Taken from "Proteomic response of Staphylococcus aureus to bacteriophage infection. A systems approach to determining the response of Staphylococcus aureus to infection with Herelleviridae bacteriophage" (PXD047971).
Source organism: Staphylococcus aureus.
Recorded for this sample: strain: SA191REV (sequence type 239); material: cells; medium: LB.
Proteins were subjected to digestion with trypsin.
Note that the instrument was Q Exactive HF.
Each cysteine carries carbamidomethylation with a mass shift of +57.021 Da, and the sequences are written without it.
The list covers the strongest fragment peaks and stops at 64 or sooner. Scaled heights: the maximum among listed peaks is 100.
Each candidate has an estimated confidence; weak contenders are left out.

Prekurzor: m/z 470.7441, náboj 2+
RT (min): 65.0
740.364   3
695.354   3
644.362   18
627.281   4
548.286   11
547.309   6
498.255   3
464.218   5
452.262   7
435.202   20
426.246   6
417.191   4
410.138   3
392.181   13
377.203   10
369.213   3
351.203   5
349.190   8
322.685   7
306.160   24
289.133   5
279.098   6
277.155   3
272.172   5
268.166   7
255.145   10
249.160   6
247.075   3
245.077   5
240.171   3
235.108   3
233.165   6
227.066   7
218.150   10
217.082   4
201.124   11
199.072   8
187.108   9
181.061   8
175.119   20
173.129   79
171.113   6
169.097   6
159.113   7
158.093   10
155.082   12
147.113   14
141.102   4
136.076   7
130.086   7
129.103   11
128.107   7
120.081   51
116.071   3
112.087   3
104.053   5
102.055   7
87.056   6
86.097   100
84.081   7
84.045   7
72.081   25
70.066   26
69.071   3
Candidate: SILYDMAK
Estimated probability: 90%
Modified residues: none; Molecular formula: C42H69N9O13S; Calculated monoisotopic mass: 939.4736 Da; Cleavages seen: 6 of 7; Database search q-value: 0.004; Order not fixed by the main ion series: S1-I2
Assignments:
86.097: imm(L/I)
173.129: a2
147.113: y1
392.181: int(LYD)
129.103: y1-H2O
201.124: b2
218.150: y2
349.190: y3
136.076: imm(Y)
130.086: y1-NH3
84.081: imm(K-NH3)
104.053: imm(M)
464.218: y4
627.281: y5
410.138: int(YDM)
740.364: y6